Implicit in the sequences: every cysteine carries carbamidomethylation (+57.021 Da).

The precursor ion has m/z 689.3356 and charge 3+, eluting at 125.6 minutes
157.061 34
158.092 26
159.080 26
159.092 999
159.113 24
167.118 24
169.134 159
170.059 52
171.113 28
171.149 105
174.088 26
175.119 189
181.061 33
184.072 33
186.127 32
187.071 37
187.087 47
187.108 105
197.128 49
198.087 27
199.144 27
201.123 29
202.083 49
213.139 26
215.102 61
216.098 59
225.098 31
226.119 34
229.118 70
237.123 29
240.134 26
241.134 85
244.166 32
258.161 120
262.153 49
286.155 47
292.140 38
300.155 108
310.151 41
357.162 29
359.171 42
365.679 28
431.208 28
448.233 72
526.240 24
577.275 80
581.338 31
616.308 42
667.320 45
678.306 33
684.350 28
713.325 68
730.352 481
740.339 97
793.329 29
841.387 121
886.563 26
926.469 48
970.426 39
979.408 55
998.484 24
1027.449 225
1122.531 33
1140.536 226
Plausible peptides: {"[Formyl]-AGSKPFNPVLGETYECIR": "70%"}
Explained peaks: 175.119 y1, 448.233 y3, 577.275 y4, 740.339 y5, 841.387 y6, 970.426 y7, 1027.449 y8, 1140.536 y9, 157.061 b2, 616.308 b6, 730.352 b7, 365.679 b7^2, 926.469 b9, 158.092 y1-NH3, 431.208 y3-NH3, 1122.531 y9-H2O, 226.119 b5-H2O^2, 713.325 b7-NH3, 357.162 b7-NH3^2, 216.098 a3, 300.155 int LGE, 359.171 int PFN

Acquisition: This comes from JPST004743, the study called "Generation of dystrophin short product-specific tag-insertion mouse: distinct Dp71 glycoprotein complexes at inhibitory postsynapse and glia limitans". Material from Mus musculus was analysed. The proteins were cleaved with trypsin. Fragmentation: HCD; instrument: Q Exactive.